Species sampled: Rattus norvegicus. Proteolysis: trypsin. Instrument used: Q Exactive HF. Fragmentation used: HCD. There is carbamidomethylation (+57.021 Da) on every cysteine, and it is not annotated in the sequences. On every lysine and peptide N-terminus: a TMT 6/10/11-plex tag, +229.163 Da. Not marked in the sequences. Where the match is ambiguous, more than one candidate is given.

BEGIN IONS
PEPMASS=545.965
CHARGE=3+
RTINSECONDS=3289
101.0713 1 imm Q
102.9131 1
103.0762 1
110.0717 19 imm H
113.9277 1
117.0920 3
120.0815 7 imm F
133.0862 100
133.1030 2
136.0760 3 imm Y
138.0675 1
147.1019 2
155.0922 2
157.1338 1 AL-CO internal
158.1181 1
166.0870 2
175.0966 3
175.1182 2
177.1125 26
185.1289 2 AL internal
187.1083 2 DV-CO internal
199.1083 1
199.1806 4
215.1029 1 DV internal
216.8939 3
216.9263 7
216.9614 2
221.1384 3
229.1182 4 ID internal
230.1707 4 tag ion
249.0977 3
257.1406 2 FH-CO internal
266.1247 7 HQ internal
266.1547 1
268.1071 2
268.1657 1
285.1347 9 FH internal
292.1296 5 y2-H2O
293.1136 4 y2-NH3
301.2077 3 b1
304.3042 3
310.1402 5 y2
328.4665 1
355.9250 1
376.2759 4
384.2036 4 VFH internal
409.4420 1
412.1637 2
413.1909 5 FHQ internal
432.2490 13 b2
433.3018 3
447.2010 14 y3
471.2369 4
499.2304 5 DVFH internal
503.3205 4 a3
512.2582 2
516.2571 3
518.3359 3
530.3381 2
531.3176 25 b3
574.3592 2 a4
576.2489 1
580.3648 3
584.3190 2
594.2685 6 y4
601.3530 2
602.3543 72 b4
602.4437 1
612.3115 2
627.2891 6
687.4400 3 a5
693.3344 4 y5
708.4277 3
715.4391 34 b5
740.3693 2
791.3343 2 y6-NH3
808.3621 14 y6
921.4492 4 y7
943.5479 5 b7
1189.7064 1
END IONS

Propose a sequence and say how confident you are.
1) AMVALIDVFHQY, probability 0.99

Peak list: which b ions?
b1, b2, b3, b4, b5 and b7.

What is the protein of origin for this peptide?
Protein S100-B (S100b, P04631), residues 7 to 18.